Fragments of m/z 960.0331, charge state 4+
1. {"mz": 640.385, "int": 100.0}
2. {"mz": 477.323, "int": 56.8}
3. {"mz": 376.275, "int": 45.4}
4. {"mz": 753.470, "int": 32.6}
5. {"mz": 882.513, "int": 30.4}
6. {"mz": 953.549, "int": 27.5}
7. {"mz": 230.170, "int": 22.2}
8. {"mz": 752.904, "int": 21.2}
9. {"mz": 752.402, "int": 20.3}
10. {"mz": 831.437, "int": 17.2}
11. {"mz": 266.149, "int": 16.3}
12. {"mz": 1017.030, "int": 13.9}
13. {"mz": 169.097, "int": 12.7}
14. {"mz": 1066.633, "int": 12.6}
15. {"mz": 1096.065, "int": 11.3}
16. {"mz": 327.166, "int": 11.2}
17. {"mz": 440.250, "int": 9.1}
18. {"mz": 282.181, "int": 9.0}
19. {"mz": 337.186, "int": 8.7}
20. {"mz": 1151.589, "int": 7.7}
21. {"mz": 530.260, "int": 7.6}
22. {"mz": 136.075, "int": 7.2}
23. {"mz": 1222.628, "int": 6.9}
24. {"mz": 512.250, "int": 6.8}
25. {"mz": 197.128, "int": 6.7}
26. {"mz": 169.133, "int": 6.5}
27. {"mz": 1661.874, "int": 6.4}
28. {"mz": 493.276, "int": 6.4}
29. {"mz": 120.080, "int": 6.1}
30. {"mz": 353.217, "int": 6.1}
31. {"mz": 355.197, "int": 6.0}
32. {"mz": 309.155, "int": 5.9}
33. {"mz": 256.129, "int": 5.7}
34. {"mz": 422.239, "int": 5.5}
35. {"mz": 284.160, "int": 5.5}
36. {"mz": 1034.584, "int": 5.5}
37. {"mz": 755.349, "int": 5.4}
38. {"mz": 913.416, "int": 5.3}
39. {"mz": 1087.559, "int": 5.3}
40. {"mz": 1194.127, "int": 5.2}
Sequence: SAPALAC[+57.0215]GNAMIFK[+229.1629]PSPFTPVSALLLAEIYTK[+229.1629]
Confidence: probable, 90%
Also possible: nothing close
Mods: carbamidomethylation on C7, a TMT 6/10/11-plex tag on K14 and a TMT 6/10/11-plex tag on K32; Formula: C172[13C]8H288N38[15N]2O47S2; Precursor mass error: +0.2 ppm; Bond coverage: 14 of 31; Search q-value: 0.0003; Protein's organism: Mus musculus
Peak labels:
mz,ion
120.08,F immonium
136.08,Y immonium
169.10,int(AP)
169.13,int(PV-28)
197.13,int(PV)
230.17,intact tag
256.13,b3
266.15,int(PVS-18)
282.18,int(PAL)
284.16,int(PVS)
309.16,b4-18
327.17,b4
353.22,int(APAL)
355.20,int(PVSA)
376.28,y1
422.24,b5-18
440.25,b5
477.32,y2
493.28,b6-18
530.26,int(PSPFT)
640.39,y3
753.47,y4
831.44,b14^2
882.51,y5
913.42,b10
953.55,y6
1066.63,y7
1087.56,b19-17^2
1096.07,b19^2
1194.13,b21^2
1661.87,b14

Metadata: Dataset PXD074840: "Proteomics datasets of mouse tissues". The origin of the sample is Mus musculus. Experimental condition: strain: C57BL/6N; sex: male and female mixed in TMT set. The digest was prepared with trypsin. Fragmentation was carried out by HCD, with Orbitrap Exploris 240 as the instrument.